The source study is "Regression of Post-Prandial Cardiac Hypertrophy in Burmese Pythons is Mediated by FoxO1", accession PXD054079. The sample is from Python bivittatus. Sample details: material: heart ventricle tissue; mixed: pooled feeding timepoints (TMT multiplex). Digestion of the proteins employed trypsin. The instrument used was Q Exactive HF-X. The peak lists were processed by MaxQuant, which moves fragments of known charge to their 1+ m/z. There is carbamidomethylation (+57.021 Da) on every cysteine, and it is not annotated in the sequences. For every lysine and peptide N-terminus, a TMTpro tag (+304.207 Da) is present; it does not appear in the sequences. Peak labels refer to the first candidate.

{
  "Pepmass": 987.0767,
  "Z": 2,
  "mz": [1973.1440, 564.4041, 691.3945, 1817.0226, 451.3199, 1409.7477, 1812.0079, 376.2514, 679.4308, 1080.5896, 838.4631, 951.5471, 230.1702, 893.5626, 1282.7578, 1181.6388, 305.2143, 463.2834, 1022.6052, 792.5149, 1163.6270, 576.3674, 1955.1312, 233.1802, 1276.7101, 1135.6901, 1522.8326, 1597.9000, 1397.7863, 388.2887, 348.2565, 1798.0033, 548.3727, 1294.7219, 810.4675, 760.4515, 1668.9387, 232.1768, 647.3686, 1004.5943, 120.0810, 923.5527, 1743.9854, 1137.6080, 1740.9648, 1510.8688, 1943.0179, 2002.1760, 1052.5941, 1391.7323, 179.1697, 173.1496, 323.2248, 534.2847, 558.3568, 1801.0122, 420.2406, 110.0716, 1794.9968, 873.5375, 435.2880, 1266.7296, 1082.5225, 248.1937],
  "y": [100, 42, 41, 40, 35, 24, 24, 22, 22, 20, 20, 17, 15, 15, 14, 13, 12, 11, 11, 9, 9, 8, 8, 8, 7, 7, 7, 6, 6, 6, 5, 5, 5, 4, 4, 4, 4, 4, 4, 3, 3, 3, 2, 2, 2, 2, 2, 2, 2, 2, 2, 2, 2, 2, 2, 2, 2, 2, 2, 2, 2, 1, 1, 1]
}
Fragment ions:
120.0810  F immonium
305.2143  whole tag
348.2565  a_1
376.2514  b_1
435.2880  a_2
451.3199  y_1
463.2834  b_2
548.3727  a_3
558.3568  b_3-H2O
564.4041  y_2
576.3674  b_3
679.4308  y_3
691.3945  b_4
792.5149  y_4
810.4675  a_5
838.4631  b_5
893.5626  y_5
923.5527  a_6
951.5471  b_6
1004.5943  y_6-H2O
1022.6052  y_6
1052.5941  a_7
1080.5896  b_7
1135.6901  y_7
1163.6270  b_8-H2O
1181.6388  b_8
1266.7296  a_9
1276.7101  b_9-H2O
1282.7578  y_8
1294.7219  b_9
1391.7323  b_10-H2O
1397.7863  y_9
1409.7477  b_10
1510.8688  y_10
1522.8326  b_11
1597.9000  y_11
1973.1440  prec
Hits:
- ASLDFLETIDLK (0.99)
Mods: only the fixed ones | Monoisotopic mass: 1972.1378 Da | Precursor error: +0.5 ppm | Share of listed intensity explained: 78% | Bond coverage: 11 of 11 | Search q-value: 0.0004 | From protein: Peroxiredoxin-like 2A (FAM213A, A0A9F5MRE5) | Residues: 113-124 | Residues whose order the peaks leave open: none